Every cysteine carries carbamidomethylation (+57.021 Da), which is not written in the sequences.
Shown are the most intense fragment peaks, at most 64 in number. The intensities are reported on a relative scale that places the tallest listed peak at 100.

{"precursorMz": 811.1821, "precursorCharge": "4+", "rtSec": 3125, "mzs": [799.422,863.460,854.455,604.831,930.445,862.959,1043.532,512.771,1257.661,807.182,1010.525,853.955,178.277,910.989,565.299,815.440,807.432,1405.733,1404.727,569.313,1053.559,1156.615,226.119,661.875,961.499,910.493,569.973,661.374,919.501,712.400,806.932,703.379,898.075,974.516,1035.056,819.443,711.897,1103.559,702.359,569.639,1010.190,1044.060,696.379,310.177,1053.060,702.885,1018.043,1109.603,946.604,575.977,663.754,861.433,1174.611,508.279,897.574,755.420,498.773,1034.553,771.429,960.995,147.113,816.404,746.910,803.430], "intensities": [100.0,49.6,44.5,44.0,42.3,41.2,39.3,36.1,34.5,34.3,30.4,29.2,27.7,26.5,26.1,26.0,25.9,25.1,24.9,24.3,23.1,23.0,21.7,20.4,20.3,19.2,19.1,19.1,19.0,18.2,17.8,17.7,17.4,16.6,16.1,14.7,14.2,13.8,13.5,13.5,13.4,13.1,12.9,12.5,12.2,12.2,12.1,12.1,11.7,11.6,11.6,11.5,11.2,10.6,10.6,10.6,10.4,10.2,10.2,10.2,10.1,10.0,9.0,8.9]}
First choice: (carb)-LVSRYHPQIALTSQSLFTLLNNHGPTYK, probability 75%
Precursor neutral mass: 3240.699 Da
Ions assigned:
147.113  y1
226.119  internal PQ
310.177  y2
508.279  y4
512.771  b8++
565.299  y5
569.313  b9++
604.831  b10++
661.374  b11++
661.875  b11++ isotope
702.359  y6
703.379  b12-NH3++
711.897  b12++
712.400  b12++ isotope
755.420  b13++
771.429  b20+++
799.422  b6
806.932  prec-NH3++++
807.182  prec-NH3++++ isotope
807.432  prec-NH3++++ 2nd isotope
816.404  y7
819.443  b14++
853.955  b15-H2O++
854.455  b15-H2O++ isotope
862.959  b15++
863.460  b15++ isotope
910.493  b16-H2O++
910.989  b16-NH3++
919.501  b16++
930.445  y8
960.995  y17++
961.499  y17++ isotope
1034.553  b18-H2O++
1035.056  b18-NH3++
1043.532  y9
1044.060  y19-H2O++
1053.060  y19++
1053.559  y19++ isotope
1109.603  y20++
1156.615  y10
1257.661  y11
1404.727  y12
1405.733  y12 isotope

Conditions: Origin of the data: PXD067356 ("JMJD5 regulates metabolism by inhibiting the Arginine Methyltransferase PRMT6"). The study's record names Homo sapiens and Mus musculus. Conditions of this sample: genotype: JMJD5 wild type. enzyme=trypsin. Instrument used: Orbitrap Fusion Lumos. Fragmentation used: HCD.